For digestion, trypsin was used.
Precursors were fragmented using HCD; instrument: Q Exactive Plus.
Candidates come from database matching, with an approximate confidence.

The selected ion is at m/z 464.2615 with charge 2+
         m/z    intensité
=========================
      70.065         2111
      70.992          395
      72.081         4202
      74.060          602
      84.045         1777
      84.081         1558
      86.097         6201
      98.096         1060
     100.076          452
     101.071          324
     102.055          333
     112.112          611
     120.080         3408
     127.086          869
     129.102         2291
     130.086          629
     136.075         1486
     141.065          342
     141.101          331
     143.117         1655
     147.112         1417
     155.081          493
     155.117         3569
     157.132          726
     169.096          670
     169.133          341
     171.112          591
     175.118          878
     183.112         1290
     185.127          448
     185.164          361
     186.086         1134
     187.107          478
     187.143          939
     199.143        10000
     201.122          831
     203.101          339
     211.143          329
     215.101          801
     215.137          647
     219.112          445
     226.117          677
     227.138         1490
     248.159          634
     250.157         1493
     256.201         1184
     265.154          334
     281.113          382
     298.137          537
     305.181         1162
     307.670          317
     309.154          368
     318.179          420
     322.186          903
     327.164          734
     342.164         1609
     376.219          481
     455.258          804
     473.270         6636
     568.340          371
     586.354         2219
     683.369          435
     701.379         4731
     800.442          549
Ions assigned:
ion	m/z
y1 +K	147.112
y2 +T	248.159
y3 +G	305.181
y4 +A	376.219
y5 +P	473.270
y6 +L	586.354
y7 +D	701.379
y8 +V	800.442
b2 +(+26.02)-TV	227.138
b3 +D	342.164
y1-H2O	129.102
y1-NH3	130.086
y6-H2O	568.340
y7-H2O	683.369
a1	100.076
a2	199.143
int PA-CO	141.101
int PA	169.096
int VD-CO	187.107
int LP	211.143
int VD	215.101
int PAG	226.117
int PAGT	327.164
imm(P)	70.065
imm(V)	72.081
imm(T)	74.060
imm(K-NH3)	84.081
imm(L/I)	86.097
Proposed peptides:
* (+26.02)-TVDLPAGTK 0.80